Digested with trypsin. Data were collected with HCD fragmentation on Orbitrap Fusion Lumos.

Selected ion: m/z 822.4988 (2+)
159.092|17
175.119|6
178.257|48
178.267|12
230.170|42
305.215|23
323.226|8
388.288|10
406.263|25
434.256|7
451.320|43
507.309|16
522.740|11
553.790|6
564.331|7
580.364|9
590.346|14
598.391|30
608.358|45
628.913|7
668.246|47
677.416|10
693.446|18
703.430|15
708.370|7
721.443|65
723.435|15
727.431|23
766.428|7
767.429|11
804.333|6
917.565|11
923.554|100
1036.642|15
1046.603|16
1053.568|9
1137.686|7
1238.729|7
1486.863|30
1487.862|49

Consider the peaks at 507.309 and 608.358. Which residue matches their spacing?
The gap comes to 101.049. The residue that fits is threonine (T), residue mass 101.048.

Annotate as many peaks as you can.
451.320 is y1 +K[TMTpro] | 598.391 is y2 +F | 727.431 is y3 +E | 923.554 is y5 +PV | 1036.642 is y6 +L | 1137.686 is y7 +T | 1238.729 is y8 +T | 406.263 is b1 +[TMTpro]-T | 507.309 is b2 +T | 608.358 is b3 +T | 721.443 is b4 +L | 917.565 is b6 +PV | 1046.603 is b7 +E | 590.346 is b3-18 | 703.430 is b4-18 | 580.364 is a3 | 693.446 is a4 | 305.215 is tag ion

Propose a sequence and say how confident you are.
[TMTpro]-TTTLPVEFK[TMTpro]
Estimated confidence: firm

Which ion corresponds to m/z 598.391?
The peak at m/z 598.391 is y2: the last 2 residues (FK), charge 1+.

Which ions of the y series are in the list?
y1, y2, y3, y5, y6, y7 and y8.